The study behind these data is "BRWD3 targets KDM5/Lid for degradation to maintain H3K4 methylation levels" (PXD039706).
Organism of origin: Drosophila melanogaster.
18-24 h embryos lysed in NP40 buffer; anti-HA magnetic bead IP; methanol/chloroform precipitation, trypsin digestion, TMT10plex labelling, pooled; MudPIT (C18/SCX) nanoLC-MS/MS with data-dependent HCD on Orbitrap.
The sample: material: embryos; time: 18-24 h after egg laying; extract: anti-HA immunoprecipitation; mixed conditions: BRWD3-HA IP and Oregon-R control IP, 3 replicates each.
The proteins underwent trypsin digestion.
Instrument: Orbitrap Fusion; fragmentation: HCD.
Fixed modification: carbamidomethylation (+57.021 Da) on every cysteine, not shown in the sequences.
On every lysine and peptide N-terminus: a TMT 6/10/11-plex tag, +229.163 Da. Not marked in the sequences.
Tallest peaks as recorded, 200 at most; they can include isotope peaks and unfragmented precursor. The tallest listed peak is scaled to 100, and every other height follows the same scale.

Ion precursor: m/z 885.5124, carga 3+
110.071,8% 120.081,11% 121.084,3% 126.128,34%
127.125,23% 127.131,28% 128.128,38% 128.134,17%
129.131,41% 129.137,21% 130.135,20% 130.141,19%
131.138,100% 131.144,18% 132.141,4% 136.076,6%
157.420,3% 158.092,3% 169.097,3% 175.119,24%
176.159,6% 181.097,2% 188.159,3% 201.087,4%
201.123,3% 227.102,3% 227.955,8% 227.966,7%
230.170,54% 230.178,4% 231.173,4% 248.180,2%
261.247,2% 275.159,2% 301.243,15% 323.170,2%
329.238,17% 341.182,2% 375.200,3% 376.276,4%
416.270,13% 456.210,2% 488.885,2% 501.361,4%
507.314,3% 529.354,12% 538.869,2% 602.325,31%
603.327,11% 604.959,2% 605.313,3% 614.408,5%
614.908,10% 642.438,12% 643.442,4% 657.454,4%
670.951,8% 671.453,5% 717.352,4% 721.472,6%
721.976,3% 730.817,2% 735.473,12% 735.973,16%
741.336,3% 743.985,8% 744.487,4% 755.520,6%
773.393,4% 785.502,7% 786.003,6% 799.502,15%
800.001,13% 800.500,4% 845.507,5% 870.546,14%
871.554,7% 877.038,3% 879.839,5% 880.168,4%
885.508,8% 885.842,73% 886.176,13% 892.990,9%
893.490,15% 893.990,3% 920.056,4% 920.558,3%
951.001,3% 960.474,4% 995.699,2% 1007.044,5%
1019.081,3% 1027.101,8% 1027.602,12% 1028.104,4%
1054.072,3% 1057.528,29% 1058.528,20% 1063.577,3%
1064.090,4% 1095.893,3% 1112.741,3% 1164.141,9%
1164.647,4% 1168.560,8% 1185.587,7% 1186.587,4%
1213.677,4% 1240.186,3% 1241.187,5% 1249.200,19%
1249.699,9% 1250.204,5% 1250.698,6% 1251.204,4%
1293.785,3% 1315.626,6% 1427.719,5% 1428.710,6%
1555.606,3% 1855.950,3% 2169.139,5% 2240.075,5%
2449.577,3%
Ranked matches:
  VSLLIDKLEQPGSVDLNAER - 99%
Modifications: only the fixed ones; Formula: C111[13C]8H202N28[15N]2O37; Calculated mass: 2653.5056 Da; Error: +3.7 ppm; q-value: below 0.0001; Measured neutral mass: 2653.515 Da
Ion assignments: 126.128: reporter ion, 127.125: reporter ion, 127.131: reporter ion, 128.128: reporter ion, 128.134: reporter ion, 129.131: reporter ion, 129.137: reporter ion, 130.135: reporter ion, 130.141: reporter ion, 131.138: reporter ion, 131.144: reporter ion, 132.141: reporter ion M+1, 158.092: y1-NH3, 175.119: y1, 201.087: internal AE, 201.123: internal SL, 230.170: intact tag, 231.173: intact tag M+1, 301.243: a1, 329.238: b1, 341.182: internal PGSV, 375.200: y3, 416.270: b2, 456.210: internal PGSVD, 501.361: a3, 529.354: b3, 602.325: y5, 603.327: y5 M+1, 614.408: b7²⁺, 642.438: b4, 643.442: b4 M+1, 670.951: b8²⁺, 671.453: b8²⁺ M+1, 717.352: y6, 735.473: b9²⁺, 735.973: b9²⁺ M+1, 755.520: b5, 799.502: b10²⁺, 800.001: b10²⁺ M+1, 800.500: b10²⁺ M+2, 870.546: b6, 871.554: b6 M+1, 879.839: precursor-NH3³⁺, 880.168: precursor-NH3³⁺ M+1, 885.508: precursor³⁺, 892.990: y14²⁺, 893.490: y14²⁺ M+1, 893.990: y14²⁺ M+2, 920.056: b13²⁺, 920.558: b13²⁺ M+1, 960.474: y9, 1007.044: y16²⁺, 1027.101: b15²⁺, 1027.602: b15²⁺ M+1, 1028.104: b15²⁺ M+2, 1057.528: y10, 1058.528: y10 M+1, 1063.577: y17²⁺, 1168.560: y11-NH3, 1185.587: y11, 1186.587: y11 M+1, 1427.719: y13, 1428.710: y13 M+1